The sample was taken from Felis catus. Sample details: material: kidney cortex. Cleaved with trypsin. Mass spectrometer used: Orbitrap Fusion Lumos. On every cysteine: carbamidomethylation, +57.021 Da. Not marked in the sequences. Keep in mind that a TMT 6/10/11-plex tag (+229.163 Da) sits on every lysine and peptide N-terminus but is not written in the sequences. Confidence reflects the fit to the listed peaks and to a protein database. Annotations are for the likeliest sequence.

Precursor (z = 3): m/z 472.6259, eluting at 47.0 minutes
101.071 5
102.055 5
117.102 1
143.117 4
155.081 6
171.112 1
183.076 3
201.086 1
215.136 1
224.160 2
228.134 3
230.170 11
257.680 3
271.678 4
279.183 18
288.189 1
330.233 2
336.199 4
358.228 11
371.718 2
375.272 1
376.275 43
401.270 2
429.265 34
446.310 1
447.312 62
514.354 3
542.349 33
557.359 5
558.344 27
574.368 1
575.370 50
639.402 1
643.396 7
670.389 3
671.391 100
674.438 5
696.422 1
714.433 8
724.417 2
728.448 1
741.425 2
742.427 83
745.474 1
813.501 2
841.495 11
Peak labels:
* 376.275 = y1
* 447.312 = y2
* 224.160 = y2^2
* 575.370 = y3
* 288.189 = y3^2
* 674.438 = y4
* 745.474 = y5
* 358.228 = b1
* 429.265 = b2
* 542.349 = b3
* 671.391 = b4
* 742.427 = b5
* 841.495 = b6
* 557.359 = y3-18
* 558.344 = y3-17
* 728.448 = y5-17
* 724.417 = b5-18
* 330.233 = a1
* 401.270 = a2
* 514.354 = a3
* 643.396 = a4
* 714.433 = a5
* 813.501 = a6
* 143.117 = int(AV-28)
* 171.112 = int(AV)
* 183.076 = int(EA-18)
* 201.086 = int(EA)
* 228.134 = int(VQ)
* 101.071 = imm Q
* 102.055 = imm E
* 230.170 = intact tag
Potential peptides:
* QALEAVQAK: 99%
Molecular formula: C57[13C]8H112N14[15N]2O18; Calculated monoisotopic mass: 1414.8550 Da; Precursor mass error: +0.6 ppm; Backbone bonds with an ion: 8 of 8; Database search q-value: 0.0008; Neutral mass: 1414.856 Da